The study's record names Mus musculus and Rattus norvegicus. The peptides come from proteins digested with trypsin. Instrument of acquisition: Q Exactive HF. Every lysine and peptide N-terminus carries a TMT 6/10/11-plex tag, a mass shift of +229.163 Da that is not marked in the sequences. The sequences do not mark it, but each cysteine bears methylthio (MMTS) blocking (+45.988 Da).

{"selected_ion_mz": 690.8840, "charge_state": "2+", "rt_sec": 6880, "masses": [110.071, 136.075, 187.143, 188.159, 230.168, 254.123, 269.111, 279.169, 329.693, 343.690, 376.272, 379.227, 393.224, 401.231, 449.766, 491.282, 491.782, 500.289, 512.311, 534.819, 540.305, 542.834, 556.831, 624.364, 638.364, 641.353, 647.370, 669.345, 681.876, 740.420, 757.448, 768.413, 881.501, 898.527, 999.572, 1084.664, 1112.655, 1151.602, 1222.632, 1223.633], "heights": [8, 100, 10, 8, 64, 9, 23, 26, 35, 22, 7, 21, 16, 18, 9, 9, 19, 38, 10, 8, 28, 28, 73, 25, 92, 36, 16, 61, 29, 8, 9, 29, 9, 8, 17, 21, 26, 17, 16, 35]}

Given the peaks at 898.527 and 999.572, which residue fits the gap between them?
The gap is 101.045, which matches threonine (T), residue mass 101.048.

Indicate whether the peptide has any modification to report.
Nope.

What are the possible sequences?
1. GGGREVITIYS [0.99]

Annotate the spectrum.
136.075: imm. Y
230.168: cleaved tag
269.111: y2+
343.690: b5++
393.224: b6++
401.231: b3+
449.766: b7++
491.282: b8-H2O++
500.289: b8++
540.305: b4-NH3+
556.831: b9++
638.364: b10++
669.345: b5-NH3+
681.876: parent-H2O++
768.413: b6-NH3+
881.501: b7-NH3+
898.527: b7+
999.572: b8+
1084.664: a9+
1112.655: b9+

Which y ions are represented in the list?
y2.